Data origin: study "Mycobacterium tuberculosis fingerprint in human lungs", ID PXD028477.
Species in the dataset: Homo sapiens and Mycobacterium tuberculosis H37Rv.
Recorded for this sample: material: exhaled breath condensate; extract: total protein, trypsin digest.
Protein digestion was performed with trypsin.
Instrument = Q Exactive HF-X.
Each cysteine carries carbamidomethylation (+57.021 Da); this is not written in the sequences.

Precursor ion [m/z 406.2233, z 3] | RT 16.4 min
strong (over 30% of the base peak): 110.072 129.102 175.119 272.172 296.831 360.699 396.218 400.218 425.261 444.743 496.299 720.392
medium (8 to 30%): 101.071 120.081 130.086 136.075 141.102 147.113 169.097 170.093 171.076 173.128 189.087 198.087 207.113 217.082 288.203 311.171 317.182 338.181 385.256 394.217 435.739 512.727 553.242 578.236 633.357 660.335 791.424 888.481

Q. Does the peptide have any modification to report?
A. No reportable modification.

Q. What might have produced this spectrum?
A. QSLPASHAHLR (confidence 99%)

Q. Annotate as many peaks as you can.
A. 175.119 y1 | 288.203 y2 | 425.261 y3 | 496.299 y4 | 633.357 y5 | 317.182 y5^2 | 720.392 y6 | 360.699 y6^2 | 791.424 y7 | 396.218 y7^2 | 888.481 y8 | 444.743 y8^2 | 296.831 y8^3 | 435.739 y8-18^2 | 198.087 b2-18 | 311.171 b3-18 | 101.071 a1 | 400.218 parent-18^3 | 141.102 int PA-28 | 169.097 int PA | 110.072 Imm-H